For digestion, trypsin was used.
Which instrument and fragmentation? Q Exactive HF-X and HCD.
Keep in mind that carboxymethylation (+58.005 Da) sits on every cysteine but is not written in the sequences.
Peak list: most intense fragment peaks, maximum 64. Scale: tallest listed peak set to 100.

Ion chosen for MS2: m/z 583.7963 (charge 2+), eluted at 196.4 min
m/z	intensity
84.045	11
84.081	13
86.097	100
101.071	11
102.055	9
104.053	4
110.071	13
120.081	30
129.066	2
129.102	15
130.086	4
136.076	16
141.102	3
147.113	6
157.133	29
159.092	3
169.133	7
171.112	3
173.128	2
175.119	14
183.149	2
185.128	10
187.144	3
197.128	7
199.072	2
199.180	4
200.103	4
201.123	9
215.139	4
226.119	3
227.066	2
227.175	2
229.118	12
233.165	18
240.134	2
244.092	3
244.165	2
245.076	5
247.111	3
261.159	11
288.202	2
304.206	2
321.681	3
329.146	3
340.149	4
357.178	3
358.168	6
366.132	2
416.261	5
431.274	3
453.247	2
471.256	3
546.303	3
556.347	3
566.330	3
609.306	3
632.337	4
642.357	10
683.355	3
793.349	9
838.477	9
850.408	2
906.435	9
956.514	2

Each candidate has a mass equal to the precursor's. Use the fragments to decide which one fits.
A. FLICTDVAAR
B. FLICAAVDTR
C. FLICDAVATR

A
Count the b and y ions that match: 7 for A, 5 for B and 5 for C.

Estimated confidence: 0.99
Fragment ions: imm. L/I 86.097; imm. F 120.081; internal VA 171.112; y1 175.119; internal LI-28 199.180; internal LI 227.175; a2 233.165; b2 261.159; internal DVAA 357.178; y4 416.261; y6 632.337; y7 793.349; b7 850.408; y8 906.435